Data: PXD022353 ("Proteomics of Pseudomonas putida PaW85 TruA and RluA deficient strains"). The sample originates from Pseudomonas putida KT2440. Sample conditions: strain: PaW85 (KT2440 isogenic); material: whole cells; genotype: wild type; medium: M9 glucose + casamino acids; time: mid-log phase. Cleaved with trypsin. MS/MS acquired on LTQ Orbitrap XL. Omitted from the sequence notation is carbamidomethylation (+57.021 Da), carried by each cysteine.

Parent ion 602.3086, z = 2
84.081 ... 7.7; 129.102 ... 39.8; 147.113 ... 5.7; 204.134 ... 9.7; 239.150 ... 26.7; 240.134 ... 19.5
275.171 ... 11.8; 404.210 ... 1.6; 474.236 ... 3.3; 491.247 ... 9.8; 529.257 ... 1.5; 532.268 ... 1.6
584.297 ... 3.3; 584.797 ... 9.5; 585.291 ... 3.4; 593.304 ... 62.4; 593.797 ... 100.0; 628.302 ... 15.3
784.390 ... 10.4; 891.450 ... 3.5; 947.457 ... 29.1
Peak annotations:
immonium K-NH3: 84.08
y1-H2O: 129.10
y1: 147.11
y2: 204.13
b2-H2O: 239.15
b2-NH3: 240.13
y3: 275.17
y4: 404.21
y9++: 474.24
y5: 491.25
b10++: 529.26
precursor-H2O++: 593.30
precursor-NH3++: 593.80
y6: 628.30
y8: 784.39
y9: 947.46
Rank 1: QKYGVHSEAGK - very high
Molecular formula: C52H82N16O17; Calculated mass: 1202.6044 Da; Bonds covered: 8 of 10; Protein match: Arginine deiminase (arcA, Q88P52); Protein positions: 6-16; Organism: Pseudomonas putida; Precursor neutral mass: 1202.603 Da; Order not shown by the fragments: Q1-K2, G4-V5